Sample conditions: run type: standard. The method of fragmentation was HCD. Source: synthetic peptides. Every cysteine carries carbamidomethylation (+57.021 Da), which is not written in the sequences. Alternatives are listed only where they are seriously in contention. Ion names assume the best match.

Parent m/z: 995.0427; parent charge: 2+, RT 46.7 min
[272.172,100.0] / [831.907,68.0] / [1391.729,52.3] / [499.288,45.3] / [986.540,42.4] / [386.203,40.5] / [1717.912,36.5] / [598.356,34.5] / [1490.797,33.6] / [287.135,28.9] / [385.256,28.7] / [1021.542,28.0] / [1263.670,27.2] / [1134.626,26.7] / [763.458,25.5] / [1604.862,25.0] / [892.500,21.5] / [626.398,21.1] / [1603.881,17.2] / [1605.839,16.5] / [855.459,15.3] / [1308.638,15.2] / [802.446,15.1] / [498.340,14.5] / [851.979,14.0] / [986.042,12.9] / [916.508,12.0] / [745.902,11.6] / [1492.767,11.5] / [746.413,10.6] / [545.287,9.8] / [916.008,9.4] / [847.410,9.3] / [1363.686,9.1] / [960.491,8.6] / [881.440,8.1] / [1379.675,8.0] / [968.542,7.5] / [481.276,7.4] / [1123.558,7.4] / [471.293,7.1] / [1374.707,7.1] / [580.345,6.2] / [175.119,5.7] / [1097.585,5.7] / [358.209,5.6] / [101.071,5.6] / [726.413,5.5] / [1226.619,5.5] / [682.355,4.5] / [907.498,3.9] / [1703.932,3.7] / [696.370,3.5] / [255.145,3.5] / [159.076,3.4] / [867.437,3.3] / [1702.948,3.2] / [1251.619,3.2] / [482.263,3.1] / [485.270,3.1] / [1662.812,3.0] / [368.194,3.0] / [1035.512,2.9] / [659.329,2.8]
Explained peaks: 175.119 y1, 272.172 y2, 385.256 y3, 498.340 y4, 626.398 y5, 763.458 y6, 892.500 y7, 1021.542 y8, 1134.626 y9, 1263.670 y10, 1391.729 y11, 696.370 y11²⁺, 1490.797 y12, 745.902 y12²⁺, 1603.881 y13, 802.446 y13²⁺, 1702.948 y14, 851.979 y14²⁺, 916.008 y15²⁺, 159.076 b2, 287.135 b3, 386.203 b4, 499.288 b5, 598.356 b6, 726.413 b7, 855.459 b8, 968.542 b9, 1097.585 b10, 1226.619 b11, 1363.686 b12, 1717.912 b15, 255.145 y2-NH3, 1374.707 y11-NH3, 907.498 y15-NH3²⁺, 368.194 b4-H2O, 481.276 b5-H2O, 482.263 b5-NH3, 580.345 b6-H2O, 358.209 a4, 471.293 a5, 986.042 p-H2O²⁺, 101.071 immonium Q, 916.508 y15²⁺ M+1
Putative peptide: SAQVLVQELEEHQLIPR
Assignment confidence: confident
PTMs: none | Theoretical neutral mass: 1988.0691 Da | Precursor mass error: +0.9 ppm | Matched intensity: 74% | Bonds covered: 15 of 16 | Precursor neutral mass: 1988.071 Da | Order not fixed by the main ion series: S1-A2